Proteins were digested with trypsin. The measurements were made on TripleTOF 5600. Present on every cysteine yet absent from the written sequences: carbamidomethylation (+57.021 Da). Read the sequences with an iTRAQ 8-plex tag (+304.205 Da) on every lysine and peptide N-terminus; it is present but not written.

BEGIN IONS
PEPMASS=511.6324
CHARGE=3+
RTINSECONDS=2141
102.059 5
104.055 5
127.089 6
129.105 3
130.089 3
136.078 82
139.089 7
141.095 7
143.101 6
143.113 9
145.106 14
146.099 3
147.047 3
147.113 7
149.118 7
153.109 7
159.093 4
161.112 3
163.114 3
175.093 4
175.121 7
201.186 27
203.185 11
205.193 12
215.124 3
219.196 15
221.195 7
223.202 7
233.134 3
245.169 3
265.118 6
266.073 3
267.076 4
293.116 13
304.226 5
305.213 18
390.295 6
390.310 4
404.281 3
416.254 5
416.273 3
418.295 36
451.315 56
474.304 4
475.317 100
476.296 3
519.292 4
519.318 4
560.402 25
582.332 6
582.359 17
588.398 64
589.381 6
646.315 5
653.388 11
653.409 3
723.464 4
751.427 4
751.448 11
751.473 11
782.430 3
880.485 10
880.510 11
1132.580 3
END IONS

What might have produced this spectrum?
#1 LGIYEAMK - very strong, 99%

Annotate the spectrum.
475.32: b_2; 136.08: immonium Y; 588.40: b_3; 451.32: y_1; 418.30: b_1; 560.40: a_3; 305.21: intact tag; 582.36: y_2; 751.47: b_4; 653.39: y_3; 880.51: b_5; 390.30: a_1; 104.06: immonium M; 723.46: a_4; 782.43: y_4

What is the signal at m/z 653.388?
At m/z 653.388 the ion is y_3, which denotes the last 3 residues (AMK), charge 1+.

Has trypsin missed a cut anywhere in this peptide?
No.